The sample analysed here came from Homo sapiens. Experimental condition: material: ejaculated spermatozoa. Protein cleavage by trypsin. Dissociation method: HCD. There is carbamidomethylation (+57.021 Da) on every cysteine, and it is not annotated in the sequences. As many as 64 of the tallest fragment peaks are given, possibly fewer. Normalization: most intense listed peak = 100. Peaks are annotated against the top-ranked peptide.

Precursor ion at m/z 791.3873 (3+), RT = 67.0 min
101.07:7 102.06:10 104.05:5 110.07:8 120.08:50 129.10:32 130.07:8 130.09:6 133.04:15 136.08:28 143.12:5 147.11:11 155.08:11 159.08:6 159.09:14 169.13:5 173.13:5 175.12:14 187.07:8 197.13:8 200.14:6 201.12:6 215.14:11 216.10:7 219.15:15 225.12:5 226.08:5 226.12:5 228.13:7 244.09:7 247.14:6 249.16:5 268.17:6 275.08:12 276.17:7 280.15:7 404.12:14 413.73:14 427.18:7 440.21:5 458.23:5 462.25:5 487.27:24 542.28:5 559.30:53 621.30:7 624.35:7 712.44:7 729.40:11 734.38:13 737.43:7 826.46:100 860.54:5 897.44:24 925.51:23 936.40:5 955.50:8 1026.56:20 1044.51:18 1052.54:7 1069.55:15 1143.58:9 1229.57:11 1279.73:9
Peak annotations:
E immonium 102.06
F immonium 120.08
C(cam) immonium 133.04
Y immonium 136.08
int PG 155.08
W immonium 159.09
y1 175.12
b3 216.10
int FV-CO 219.15
int NE-H2O 226.08
int NE 244.09
int FV 247.14
int PGL 268.17
int CN 275.08
y2 276.17
y4^2 280.15
int CNE 404.12
y7^2 413.73
int YLY 440.21
b5 458.23
y3 462.25
y4-NH3 542.28
y4 559.30
b6 621.30
y6 729.40
b7 734.38
y7 826.46
b8 897.44
y8 955.50
b9 1044.51
y9 1069.55
b10 1143.58
y10 1229.57
Peptide: SGANKYLYFVCNEPGLPWTR
Estimated probability: 0.99
Mods: only the fixed ones | Formula: C109H158N28O30S | Precursor mass error: -0.8 ppm | Explained intensity: 65% | Cleavages seen: 15 of 19 | From protein: Radial spoke head protein 6 homolog A (RSPH6A, Q9H0K4) | Taxon: Homo sapiens | Measured neutral mass: 2371.140 Da | Residues the ladder does not order: S1-A3, N4-K5, G15-L16